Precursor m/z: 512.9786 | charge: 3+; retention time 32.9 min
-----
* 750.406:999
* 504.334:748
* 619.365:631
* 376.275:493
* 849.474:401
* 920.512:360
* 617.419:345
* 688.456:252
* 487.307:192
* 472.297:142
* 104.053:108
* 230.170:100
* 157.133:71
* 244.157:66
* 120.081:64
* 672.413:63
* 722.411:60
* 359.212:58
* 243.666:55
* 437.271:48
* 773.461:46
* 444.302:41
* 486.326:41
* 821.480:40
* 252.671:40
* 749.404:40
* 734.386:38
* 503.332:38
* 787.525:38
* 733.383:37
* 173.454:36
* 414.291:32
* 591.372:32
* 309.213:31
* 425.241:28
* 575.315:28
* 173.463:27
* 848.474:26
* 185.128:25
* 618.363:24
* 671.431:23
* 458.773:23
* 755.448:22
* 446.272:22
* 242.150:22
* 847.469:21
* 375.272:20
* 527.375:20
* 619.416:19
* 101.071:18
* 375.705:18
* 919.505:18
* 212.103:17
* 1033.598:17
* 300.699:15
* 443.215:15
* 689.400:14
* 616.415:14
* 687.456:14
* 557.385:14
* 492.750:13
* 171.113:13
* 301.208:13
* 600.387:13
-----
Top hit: [TMT6plex]-EIFMVALQK[TMT6plex]
Certainty: very strong, 99%
Modified residues: a TMT 6/10/11-plex tag on the N-terminus and a TMT 6/10/11-plex tag on K9 | Theoretical neutral mass: 1535.9151 Da | Mass error: -0.7 ppm | Bond coverage: 8 of 8 | Species: Homo sapiens | Residues the ladder does not order: none
Fragment assignments:
-----
* 750.406:999 (b4)
* 504.334:748 (y2)
* 619.365:631 (b3)
* 376.275:493 (y1)
* 849.474:401 (b5)
* 920.512:360 (b6)
* 617.419:345 (y3)
* 688.456:252 (y4)
* 487.307:192 (y2-NH3)
* 472.297:142 (b2)
* 104.053:108 (M immonium)
* 230.170:100 (intact tag)
* 157.133:71 (AL-CO internal)
* 244.157:66 (y2-NH3++)
* 120.081:64 (F immonium)
* 672.413:63 (unassigned)
* 722.411:60 (a4)
* 359.212:58 (b1)
* 243.666:55 (unassigned)
* 437.271:48 (unassigned)
* 773.461:46 (unassigned)
* 444.302:41 (a2)
* 486.326:41 (y2-H2O)
* 821.480:40 (a5)
* 252.671:40 (y2++)
* 749.404:40 (unassigned)
* 734.386:38 (unassigned)
* 503.332:38 (unassigned)
* 787.525:38 (y5)
* 733.383:37 (unassigned)
* 173.454:36 (unassigned)
* 414.291:32 (unassigned)
* 591.372:32 (a3)
* 309.213:31 (y3++)
* 425.241:28 (unassigned)
* 575.315:28 (unassigned)
* 173.463:27 (unassigned)
* 848.474:26 (unassigned)
* 185.128:25 (AL internal)
* 618.363:24 (unassigned)
* 671.431:23 (y4-NH3)
* 458.773:23 (unassigned)
* 755.448:22 (unassigned)
* 446.272:22 (unassigned)
* 242.150:22 (LQ internal)
* 847.469:21 (unassigned)
* 375.272:20 (unassigned)
* 527.375:20 (unassigned)
* 619.416:19 (unassigned)
* 101.071:18 (Q immonium)
* 375.705:18 (unassigned)
* 919.505:18 (unassigned)
* 212.103:17 (unassigned)
* 1033.598:17 (b7)
* 300.699:15 (y3-NH3++)
* 443.215:15 (unassigned)
* 689.400:14 (unassigned)
* 616.415:14 (unassigned)
* 687.456:14 (unassigned)
* 557.385:14 (unassigned)
* 492.750:13 (unassigned)
* 171.113:13 (VA internal)
* 301.208:13 (unassigned)
* 600.387:13 (y3-NH3)
-----

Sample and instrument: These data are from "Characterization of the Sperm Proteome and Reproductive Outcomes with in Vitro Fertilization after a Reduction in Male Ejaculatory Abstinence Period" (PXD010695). The sample was sourced from Homo sapiens. Experimental condition: material: sperm from semen; clinical group: normal. Digestion protease: trypsin. The measurements used Orbitrap Fusion as the mass spectrometer and HCD for fragmentation.